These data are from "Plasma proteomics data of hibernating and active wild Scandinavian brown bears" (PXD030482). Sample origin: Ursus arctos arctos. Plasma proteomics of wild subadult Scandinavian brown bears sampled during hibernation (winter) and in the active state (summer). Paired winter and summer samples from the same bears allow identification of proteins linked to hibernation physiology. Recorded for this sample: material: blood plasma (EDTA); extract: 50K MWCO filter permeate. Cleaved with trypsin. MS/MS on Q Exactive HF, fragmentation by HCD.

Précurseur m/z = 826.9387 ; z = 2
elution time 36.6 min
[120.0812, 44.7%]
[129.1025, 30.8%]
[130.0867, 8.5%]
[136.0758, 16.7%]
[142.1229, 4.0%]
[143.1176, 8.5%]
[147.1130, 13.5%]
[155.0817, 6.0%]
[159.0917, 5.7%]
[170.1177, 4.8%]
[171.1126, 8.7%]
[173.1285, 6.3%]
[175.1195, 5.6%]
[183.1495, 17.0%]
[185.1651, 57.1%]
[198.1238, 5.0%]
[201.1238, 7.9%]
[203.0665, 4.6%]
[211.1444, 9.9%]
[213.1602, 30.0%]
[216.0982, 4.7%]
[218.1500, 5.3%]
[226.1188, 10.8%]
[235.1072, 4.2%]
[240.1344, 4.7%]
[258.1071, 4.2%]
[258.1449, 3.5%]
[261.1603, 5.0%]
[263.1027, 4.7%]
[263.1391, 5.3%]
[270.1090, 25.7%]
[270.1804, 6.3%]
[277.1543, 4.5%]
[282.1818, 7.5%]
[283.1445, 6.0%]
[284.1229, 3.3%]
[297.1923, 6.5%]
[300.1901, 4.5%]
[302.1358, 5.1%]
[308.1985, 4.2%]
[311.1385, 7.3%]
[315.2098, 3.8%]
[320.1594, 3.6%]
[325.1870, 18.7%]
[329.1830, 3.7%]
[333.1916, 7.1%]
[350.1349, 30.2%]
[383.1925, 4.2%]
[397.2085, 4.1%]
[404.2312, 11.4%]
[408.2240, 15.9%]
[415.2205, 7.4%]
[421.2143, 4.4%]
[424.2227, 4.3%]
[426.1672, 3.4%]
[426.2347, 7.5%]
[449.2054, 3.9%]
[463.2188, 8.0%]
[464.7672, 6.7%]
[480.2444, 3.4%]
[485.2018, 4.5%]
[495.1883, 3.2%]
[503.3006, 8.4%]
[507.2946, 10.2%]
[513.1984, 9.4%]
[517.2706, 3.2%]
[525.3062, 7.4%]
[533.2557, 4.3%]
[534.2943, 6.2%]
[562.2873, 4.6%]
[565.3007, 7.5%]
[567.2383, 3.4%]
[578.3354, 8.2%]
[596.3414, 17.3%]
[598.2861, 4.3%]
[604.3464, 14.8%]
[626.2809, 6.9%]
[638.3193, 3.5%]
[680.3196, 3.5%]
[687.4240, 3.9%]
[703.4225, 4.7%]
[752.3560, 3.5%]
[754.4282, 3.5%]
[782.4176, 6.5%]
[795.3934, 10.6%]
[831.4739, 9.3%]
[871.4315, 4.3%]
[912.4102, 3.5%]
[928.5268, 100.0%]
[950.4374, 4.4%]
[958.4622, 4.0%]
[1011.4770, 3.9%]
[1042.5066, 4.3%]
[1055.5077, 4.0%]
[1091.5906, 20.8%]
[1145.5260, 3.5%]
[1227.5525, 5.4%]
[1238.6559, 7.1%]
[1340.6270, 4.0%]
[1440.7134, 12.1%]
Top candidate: LVSDFYPGAVTVAWK (0.99)
Mods: none; Calculated monoisotopic mass: 1651.8610 Da; Measured neutral mass: 1651.863 Da; Residues the ladder does not order: L1-V2, G8-A9
Interpreted peaks: 147.1130 -> y1, 333.1916 -> y2, 404.2312 -> y3, 503.3006 -> y4, 604.3464 -> y5, 703.4225 -> y6, 831.4739 -> y8, 928.5268 -> y9, 464.7672 -> y9++, 1091.5906 -> y10, 1238.6559 -> y11, 1440.7134 -> y13, 213.1602 -> b2, 300.1901 -> b3, 415.2205 -> b4, 562.2873 -> b5, 129.1025 -> y1-H2O, 130.0867 -> y1-NH3, 282.1818 -> b3-H2O, 397.2085 -> b4-H2O, 185.1651 -> a2, 534.2943 -> a5, 143.1176 -> internal AV-CO, 155.0817 -> internal PG, 171.1126 -> internal AV, 173.1285 -> internal VT-CO, 201.1238 -> internal VT, 203.0665 -> internal SD, 226.1188 -> internal PGA, 235.1072 -> internal DF-CO, 263.1027 -> internal DF, 283.1445 -> internal FY-CO, 284.1229 -> internal VSD-H2O, 302.1358 -> internal VSD, 311.1385 -> internal FY, 325.1870 -> internal PGAV, 329.1830 -> internal GAVT, 350.1349 -> internal SDF, 426.1672 -> internal DFY, 426.2347 -> internal PGAVT, 449.2054 -> internal VSDF, 513.1984 -> internal SDFY, 525.3062 -> internal PGAVTV, 120.0812 -> F immonium, 136.0758 -> Y immonium, 159.0917 -> W immonium